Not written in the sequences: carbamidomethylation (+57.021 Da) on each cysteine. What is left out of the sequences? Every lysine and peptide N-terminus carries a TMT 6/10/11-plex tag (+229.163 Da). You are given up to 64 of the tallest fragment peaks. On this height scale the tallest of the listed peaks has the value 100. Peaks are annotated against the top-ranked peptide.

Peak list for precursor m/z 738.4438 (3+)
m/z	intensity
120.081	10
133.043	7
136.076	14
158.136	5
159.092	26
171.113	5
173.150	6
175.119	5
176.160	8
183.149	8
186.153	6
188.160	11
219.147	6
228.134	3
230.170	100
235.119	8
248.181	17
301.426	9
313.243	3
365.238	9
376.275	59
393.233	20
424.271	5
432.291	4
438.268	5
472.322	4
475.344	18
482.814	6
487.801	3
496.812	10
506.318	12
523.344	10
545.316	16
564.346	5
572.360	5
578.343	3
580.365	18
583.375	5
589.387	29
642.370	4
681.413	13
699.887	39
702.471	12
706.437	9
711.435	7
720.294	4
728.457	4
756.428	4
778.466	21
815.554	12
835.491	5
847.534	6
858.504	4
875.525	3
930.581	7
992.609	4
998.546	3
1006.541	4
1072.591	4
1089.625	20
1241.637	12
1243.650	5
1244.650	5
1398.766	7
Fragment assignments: y1+ +K = 376.275 | y2+ +V = 475.344 | y3+ +N = 589.387 | y4+ +L = 702.471 | y5+ +L = 815.554 | y6+ +D = 930.581 | b1+ +Y = 393.233 | b2+ +L = 506.318 | b3++ +K = 432.291 | b4+ +E = 992.609 | b4++ = 496.812 | b5++ +Y = 578.343 | b6++ +Q = 642.370 | b7+ +D = 1398.766 | b7++ = 699.887 | b8++ +L = 756.428 | y3-NH3+ = 572.360 | a1+ = 365.238 | immonium Y = 136.076 | tag ion = 230.170
Possible peptides:
#1 YLKEYQDLLNVK - confident
Modifications: only the fixed ones
Chemical formula: C95[13C]12H172N19[15N]3O27
Calculated mass: 2212.3076 Da
Mass error: +0.9 ppm
Bonds covered: 11 of 11
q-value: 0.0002
Protein match: Neurofilament light polypeptide (Nefl, P08551)
Residues: 369-380
Neutral mass: 2212.310 Da
Residues the ladder does not order: none
Probably mixed in: RTIQFVDWCPTGFK [z=3] - y2+ = 523.344 | y3+ = 580.365 | y4+ = 681.413 | b4+ = 728.457 | y5+ = 778.466 | b5+ = 875.525 | b7+ = 1089.625

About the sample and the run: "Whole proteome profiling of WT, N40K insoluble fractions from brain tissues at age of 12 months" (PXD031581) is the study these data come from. Species: Mus musculus. Recorded for this sample: run type: fraction series; material: hippocampus; time: 12 months of age; extract: RIPA-insoluble fraction (8 M urea, 2% SDS); tmt mix: wild type and N40K transgenic; fraction: 28. Proteolysis was carried out with trypsin. Mass spectrometer: Q Exactive HF. Fragmentation method: HCD.